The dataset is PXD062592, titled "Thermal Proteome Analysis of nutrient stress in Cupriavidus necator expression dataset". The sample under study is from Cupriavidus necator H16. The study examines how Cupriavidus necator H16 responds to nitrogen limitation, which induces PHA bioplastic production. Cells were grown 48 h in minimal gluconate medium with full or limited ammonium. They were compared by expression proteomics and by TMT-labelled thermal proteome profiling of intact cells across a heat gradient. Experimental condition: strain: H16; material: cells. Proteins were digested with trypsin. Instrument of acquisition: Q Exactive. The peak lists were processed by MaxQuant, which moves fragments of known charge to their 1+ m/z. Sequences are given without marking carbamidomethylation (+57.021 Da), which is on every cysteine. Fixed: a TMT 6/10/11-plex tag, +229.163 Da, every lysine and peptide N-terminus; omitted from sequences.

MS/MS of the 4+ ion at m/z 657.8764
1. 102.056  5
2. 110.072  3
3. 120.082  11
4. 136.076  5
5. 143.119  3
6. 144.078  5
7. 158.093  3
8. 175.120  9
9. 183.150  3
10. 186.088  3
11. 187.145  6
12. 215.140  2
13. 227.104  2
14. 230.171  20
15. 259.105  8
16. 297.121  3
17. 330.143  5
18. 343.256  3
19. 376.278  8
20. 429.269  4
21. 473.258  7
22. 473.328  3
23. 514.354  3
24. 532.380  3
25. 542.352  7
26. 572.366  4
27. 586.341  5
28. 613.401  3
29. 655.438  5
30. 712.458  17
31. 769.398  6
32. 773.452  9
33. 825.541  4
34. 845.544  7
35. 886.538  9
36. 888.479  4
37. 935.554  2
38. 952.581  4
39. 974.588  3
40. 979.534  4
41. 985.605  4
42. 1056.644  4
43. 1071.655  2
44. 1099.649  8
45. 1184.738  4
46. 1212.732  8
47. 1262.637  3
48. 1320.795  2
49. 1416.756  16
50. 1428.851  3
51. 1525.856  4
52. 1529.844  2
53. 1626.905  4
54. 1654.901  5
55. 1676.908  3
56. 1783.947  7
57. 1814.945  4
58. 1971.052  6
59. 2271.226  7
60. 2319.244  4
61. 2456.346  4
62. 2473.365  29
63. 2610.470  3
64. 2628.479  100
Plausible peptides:
1. LNRPLEFLPSEEEIAERK | very high
PTMs: only the fixed ones
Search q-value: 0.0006
Source protein: NAD-glutamate dehydrogenase (gudB, Q0KBX7)
Organism: Cupriavidus necator
Observed mass: 2627.476 Da
Ions assigned: 2628.48 -> p+, 230.17 -> cleaved tag, 1416.76 -> y10+, 120.08 -> immonium F, 1099.65 -> b7+, 376.28 -> y1+, 1212.73 -> b8+, 1783.95 -> b13+, 845.54 -> y5+, 102.06 -> immonium E, 1654.90 -> b12+, 952.58 -> b6+, 1184.74 -> a8+, 1525.86 -> b11+, 1626.91 -> a12+, 343.26 -> b1+, 613.40 -> b3+, 974.59 -> y6+, 532.38 -> y2+, 1676.91 -> y12+, 1529.84 -> y11+, 935.55 -> b6-NH3+, 1071.66 -> a7+